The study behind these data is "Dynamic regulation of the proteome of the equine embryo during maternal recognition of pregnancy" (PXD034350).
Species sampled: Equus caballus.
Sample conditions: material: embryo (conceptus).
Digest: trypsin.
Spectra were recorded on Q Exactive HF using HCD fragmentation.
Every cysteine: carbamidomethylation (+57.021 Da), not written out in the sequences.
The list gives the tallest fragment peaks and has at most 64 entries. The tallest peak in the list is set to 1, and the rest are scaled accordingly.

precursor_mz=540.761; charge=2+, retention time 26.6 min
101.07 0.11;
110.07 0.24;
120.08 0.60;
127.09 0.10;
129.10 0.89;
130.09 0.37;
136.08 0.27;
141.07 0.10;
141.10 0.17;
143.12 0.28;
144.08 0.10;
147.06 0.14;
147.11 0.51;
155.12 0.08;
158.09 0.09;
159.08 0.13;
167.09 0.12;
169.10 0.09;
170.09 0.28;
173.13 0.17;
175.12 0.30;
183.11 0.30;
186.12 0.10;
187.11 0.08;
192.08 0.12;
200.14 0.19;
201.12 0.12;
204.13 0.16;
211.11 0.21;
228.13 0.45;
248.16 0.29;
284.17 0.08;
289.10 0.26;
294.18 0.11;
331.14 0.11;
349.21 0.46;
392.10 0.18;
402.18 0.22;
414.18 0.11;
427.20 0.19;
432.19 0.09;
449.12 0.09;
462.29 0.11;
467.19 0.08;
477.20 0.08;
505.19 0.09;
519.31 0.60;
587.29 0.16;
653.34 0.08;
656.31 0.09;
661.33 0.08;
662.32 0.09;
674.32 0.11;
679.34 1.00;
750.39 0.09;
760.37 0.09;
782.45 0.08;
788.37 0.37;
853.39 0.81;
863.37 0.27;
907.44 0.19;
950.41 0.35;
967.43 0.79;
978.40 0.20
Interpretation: no peptide assigned
Precursor neutral mass: 1079.507 Da